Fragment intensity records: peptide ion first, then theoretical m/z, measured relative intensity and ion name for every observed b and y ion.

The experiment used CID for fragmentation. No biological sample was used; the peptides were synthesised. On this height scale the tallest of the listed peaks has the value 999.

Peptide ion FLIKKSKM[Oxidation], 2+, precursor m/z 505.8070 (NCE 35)
166.053 111 y1
255.141 11 y4²⁺
261.160 466 b2
294.148 89 y2
319.189 22 y5²⁺
359.237 89 b6²⁺
374.244 166 b3
375.731 477 y6²⁺
381.180 155 y3
423.284 999 b7²⁺
432.273 755 y7²⁺
509.275 55 y4
630.434 233 b5
637.370 710 y5
717.466 111 b6
750.454 855 y6
845.561 322 b7
863.538 422 y7

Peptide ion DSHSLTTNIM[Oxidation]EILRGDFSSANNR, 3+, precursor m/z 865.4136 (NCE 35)
340.125 50 b3
427.157 80 b4
455.704 20 y8²⁺
474.242 10 y4
540.241 80 b5
561.274 30 y5
562.266 50 y10²⁺
618.808 20 y11²⁺
623.274 50 b11²⁺
641.289 40 b6
648.306 20 y6
675.350 60 y12²⁺
679.816 20 b12²⁺
739.871 50 y13²⁺
742.337 20 b7
795.374 160 y7
813.389 100 y14²⁺
814.409 100 b14²⁺
842.920 150 b15²⁺
856.380 50 b8
900.433 100 b16²⁺
910.401 20 y8
926.952 150 y16²⁺
967.423 80 y9
969.464 50 b9
973.967 30 b17²⁺
977.476 350 y17²⁺
1017.483 50 b18²⁺
1028.000 999 y18²⁺
1084.542 529 y19²⁺
1096.518 290 b20²⁺
1116.499 10 b10
1128.058 909 y20²⁺
1153.540 20 b21²⁺
1196.587 10 y21²⁺
1245.542 10 b11

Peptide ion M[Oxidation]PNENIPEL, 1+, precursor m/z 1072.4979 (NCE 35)
358.197 60 y3
471.281 80 y4
488.181 30 b4
585.324 30 y5
602.224 70 b5
714.367 40 y6
715.308 999 b6
828.410 20 y7
941.403 60 b8

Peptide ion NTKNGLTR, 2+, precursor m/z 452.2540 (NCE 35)
175.119 94 y1
216.098 125 b2
276.167 31 y2
344.193 406 b3
389.251 31 y3
395.233 375 y7²⁺
446.272 312 y4
560.315 999 y5
688.410 437 y6

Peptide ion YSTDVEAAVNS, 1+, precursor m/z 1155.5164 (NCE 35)
461.235 10 y5
467.177 30 b4
566.246 30 b5
590.278 30 y6
695.288 80 b6
766.325 120 b7
804.373 10 y8
837.362 519 b8
905.421 10 y9
936.431 999 b9
1050.474 569 b10

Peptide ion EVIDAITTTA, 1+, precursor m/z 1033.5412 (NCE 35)
506.282 19 y5
528.266 207 b5
577.319 19 y6
641.350 509 b6
742.398 603 b7
805.430 57 y8
843.446 735 b8
944.494 999 b9

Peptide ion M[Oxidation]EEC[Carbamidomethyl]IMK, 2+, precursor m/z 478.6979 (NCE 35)
147.113 170 y1
277.085 190 b2
278.153 470 y2
340.659 20 y5²⁺
391.237 120 y3
406.128 160 b3
551.268 380 y4
566.159 50 b4
679.243 150 b5
680.311 999 y5
809.353 190 y6
810.283 270 b6

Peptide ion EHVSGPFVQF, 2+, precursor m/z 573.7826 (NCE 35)
166.086 50 y1
267.109 20 b2
294.145 300 y2
366.177 70 b3
377.680 50 b7²⁺
393.213 80 y3
427.214 809 b8²⁺
453.209 50 b4
491.243 999 b9²⁺
510.231 40 b5
607.283 20 b6
637.334 40 y5
694.356 50 y6
754.352 400 b7
781.388 40 y7
853.420 749 b8
880.456 10 y8
981.479 280 b9

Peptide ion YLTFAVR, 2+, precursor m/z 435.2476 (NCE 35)
175.119 20 y1
274.187 30 y2
277.155 539 b2
297.174 20 y5²⁺
345.224 90 y3
378.202 110 b3
492.293 180 y4
525.271 10 b4
593.341 999 y5
596.308 20 b5
695.376 10 b6
706.425 30 y6

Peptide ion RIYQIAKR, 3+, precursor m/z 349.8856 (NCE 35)
135.600 106 b2²⁺
175.119 242 y1
187.629 106 y3²⁺
217.132 15 b3²⁺
244.171 106 y4²⁺
270.192 121 b2
281.161 136 b4²⁺
303.214 333 y2
308.200 45 y5²⁺
337.703 136 b5²⁺
373.221 30 b6²⁺
374.251 999 y3
389.732 45 y6²⁺
433.256 318 b3
437.269 45 b7²⁺
446.274 151 y7²⁺
487.335 363 y4
561.314 560 b4
615.394 30 y5
674.398 61 b5